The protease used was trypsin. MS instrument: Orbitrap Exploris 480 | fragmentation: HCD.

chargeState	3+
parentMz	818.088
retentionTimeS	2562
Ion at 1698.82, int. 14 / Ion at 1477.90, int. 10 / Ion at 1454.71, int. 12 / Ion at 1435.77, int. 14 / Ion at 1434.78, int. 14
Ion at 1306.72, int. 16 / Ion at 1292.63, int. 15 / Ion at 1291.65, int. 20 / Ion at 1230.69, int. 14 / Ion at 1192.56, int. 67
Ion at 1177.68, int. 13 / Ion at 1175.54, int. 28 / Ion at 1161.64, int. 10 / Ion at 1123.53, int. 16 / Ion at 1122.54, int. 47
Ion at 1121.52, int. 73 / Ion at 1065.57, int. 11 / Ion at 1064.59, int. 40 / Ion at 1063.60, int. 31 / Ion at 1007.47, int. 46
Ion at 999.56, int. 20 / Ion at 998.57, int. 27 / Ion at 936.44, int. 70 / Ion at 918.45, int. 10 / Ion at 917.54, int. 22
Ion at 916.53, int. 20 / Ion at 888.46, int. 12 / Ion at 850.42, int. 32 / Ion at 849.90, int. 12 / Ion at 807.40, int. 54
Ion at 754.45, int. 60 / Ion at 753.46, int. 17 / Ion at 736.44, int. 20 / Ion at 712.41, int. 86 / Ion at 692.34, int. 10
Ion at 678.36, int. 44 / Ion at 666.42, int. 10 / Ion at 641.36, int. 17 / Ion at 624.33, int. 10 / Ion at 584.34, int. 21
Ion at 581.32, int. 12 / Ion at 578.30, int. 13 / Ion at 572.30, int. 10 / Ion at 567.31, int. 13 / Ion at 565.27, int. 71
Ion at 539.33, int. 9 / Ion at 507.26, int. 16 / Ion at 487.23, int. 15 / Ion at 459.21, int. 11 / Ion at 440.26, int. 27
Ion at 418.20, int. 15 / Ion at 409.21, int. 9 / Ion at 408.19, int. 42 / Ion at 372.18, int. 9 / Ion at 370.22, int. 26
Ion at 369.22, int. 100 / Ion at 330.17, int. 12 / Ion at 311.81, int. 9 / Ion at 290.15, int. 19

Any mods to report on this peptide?
Negative.

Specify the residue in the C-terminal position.
That is arginine (R).

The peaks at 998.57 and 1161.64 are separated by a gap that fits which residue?
The residue mass of tyrosine (Y) is 163.06, which matches the gap of 163.07.

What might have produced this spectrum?
AVAQTLGIPFYVANAEEIFQDR
Posterior probability: 99%

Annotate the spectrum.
{"290.15": "y2+", "372.18": "internal-EEI", "408.19": "internal-PFY", "418.20": "y3+", "507.26": "internal-PFYV", "565.27": "y4+", "567.31": "b6-NH3+", "578.30": "internal-PFYVA", "584.34": "b6+", "624.33": "b7-NH3+", "641.36": "b7+", "678.36": "y5+", "692.34": "internal-PFYVAN", "736.44": "b8-H2O+", "754.45": "b8+", "807.40": "y6+", "849.90": "y14++", "936.44": "y7+", "998.57": "b10+", "1007.47": "y8+", "1121.52": "y9+", "1161.64": "b11+", "1175.54": "y10-NH3+", "1192.56": "y10+", "1291.65": "y11+", "1454.71": "y12+", "1698.82": "y14+"}

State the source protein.
tRNA-specific 2-thiouridylase MnmA (mnmA, Q1D6N0), residues 57 to 78.

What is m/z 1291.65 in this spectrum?
The signal at m/z 1291.65 corresponds to y11+, namely the last 11 residues (VANAEEIFQDR), charge 1+.

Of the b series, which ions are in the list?
b6, b7, b8, b10 and b11.

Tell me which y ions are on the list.
y2, y3, y4, y5, y6, y7, y8, y9, y10, y11, y12 and y14.